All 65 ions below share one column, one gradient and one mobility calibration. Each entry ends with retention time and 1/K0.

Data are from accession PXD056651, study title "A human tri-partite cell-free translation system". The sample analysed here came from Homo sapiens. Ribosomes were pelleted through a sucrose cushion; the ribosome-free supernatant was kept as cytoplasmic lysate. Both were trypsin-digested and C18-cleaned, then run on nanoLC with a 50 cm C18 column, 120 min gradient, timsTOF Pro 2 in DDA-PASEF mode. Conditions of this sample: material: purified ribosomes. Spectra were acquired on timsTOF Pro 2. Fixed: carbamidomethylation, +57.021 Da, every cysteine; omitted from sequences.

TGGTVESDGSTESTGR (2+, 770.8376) RT 11.8 min; 1/K0 = 0.974
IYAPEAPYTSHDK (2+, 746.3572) RT 36.2 min; 1/K0 = 0.992
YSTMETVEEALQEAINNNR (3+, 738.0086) RT 104.3 min; 1/K0 = 0.939
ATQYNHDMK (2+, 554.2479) RT 9.2 min; 1/K0 = 0.872
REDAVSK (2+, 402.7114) RT 2.9 min; 1/K0 = 0.735
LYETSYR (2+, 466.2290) RT 23.6 min; 1/K0 = 0.792
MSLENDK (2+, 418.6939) RT 16.8 min; 1/K0 = 0.742
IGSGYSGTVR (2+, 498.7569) RT 20.8 min; 1/K0 = 0.802
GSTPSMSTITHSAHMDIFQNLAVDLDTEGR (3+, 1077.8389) RT 96.2 min; 1/K0 = 1.144
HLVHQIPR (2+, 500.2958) RT 14.5 min; 1/K0 = 0.864
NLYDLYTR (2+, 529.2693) RT 58.1 min; 1/K0 = 0.865
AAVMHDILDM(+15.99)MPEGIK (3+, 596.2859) RT 78.7 min; 1/K0 = 0.825
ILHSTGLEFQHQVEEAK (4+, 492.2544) RT 44.0 min; 1/K0 = 0.813
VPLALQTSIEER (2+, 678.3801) RT 64.9 min; 1/K0 = 0.992
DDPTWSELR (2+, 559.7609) RT 54.2 min; 1/K0 = 0.865
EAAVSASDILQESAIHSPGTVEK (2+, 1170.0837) RT 70.0 min; 1/K0 = 1.349
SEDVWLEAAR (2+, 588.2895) RT 59.3 min; 1/K0 = 0.892
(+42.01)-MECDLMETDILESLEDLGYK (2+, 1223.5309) RT 106.4 min; 1/K0 = 1.295
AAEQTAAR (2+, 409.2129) RT 8.2 min; 1/K0 = 0.740
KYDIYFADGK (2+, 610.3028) RT 47.0 min; 1/K0 = 0.900
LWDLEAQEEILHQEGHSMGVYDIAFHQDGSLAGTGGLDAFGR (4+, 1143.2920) RT 103.6 min; 1/K0 = 1.122
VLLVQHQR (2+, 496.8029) RT 20.0 min; 1/K0 = 0.855
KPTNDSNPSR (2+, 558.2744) RT 4.2 min; 1/K0 = 0.836
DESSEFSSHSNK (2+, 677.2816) RT 12.2 min; 1/K0 = 0.960
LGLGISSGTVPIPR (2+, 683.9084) RT 81.7 min; 1/K0 = 1.017
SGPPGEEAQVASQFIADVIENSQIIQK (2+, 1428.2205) RT 105.2 min; 1/K0 = 1.409
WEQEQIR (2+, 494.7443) RT 26.3 min; 1/K0 = 0.834
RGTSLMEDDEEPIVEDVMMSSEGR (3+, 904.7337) RT 86.7 min; 1/K0 = 0.986
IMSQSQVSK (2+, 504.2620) RT 14.3 min; 1/K0 = 0.821
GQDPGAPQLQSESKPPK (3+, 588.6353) RT 26.1 min; 1/K0 = 0.846
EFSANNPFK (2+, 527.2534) RT 48.5 min; 1/K0 = 0.823
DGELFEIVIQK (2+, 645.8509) RT 92.8 min; 1/K0 = 0.924
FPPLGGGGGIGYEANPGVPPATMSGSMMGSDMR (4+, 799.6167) RT 97.7 min; 1/K0 = 1.067
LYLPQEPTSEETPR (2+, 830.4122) RT 57.8 min; 1/K0 = 1.046
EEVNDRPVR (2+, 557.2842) RT 11.3 min; 1/K0 = 0.871
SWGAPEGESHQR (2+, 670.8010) RT 17.6 min; 1/K0 = 0.956
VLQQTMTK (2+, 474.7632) RT 18.2 min; 1/K0 = 0.832
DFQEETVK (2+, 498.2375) RT 25.8 min; 1/K0 = 0.822
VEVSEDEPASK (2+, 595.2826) RT 19.2 min; 1/K0 = 0.864
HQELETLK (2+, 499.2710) RT 18.7 min; 1/K0 = 0.846
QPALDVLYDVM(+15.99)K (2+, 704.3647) RT 78.0 min; 1/K0 = 1.000
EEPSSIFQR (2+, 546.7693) RT 44.7 min; 1/K0 = 0.855
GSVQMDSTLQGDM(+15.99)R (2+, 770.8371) RT 34.2 min; 1/K0 = 0.996
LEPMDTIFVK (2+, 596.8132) RT 52.0 min; 1/K0 = 0.919
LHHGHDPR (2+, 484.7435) RT 1.3 min; 1/K0 = 0.827
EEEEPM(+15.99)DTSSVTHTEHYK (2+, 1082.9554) RT 19.9 min; 1/K0 = 1.180
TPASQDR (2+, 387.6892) RT 4.3 min; 1/K0 = 0.715
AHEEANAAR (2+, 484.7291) RT 3.8 min; 1/K0 = 0.780
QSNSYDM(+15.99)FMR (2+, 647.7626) RT 44.0 min; 1/K0 = 0.946
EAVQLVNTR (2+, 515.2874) RT 34.7 min; 1/K0 = 0.834
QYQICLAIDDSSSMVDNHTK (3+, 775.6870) RT 71.6 min; 1/K0 = 1.013
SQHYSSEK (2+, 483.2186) RT 2.1 min; 1/K0 = 0.790
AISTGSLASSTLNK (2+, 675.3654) RT 46.1 min; 1/K0 = 0.957
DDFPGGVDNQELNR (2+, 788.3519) RT 51.8 min; 1/K0 = 1.017
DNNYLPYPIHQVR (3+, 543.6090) RT 63.3 min; 1/K0 = 0.743
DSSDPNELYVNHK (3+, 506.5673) RT 28.1 min; 1/K0 = 0.780
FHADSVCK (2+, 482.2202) RT 12.6 min; 1/K0 = 0.805
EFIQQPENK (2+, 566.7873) RT 28.7 min; 1/K0 = 0.863
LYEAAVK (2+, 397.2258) RT 23.3 min; 1/K0 = 0.739
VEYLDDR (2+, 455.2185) RT 29.1 min; 1/K0 = 0.790
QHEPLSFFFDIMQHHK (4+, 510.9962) RT 89.5 min; 1/K0 = 0.756
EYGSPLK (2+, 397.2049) RT 83.5 min; 1/K0 = 0.734
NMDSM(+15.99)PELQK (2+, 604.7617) RT 25.8 min; 1/K0 = 0.877
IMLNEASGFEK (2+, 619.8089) RT 54.7 min; 1/K0 = 0.904
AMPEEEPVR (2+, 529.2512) RT 26.8 min; 1/K0 = 0.820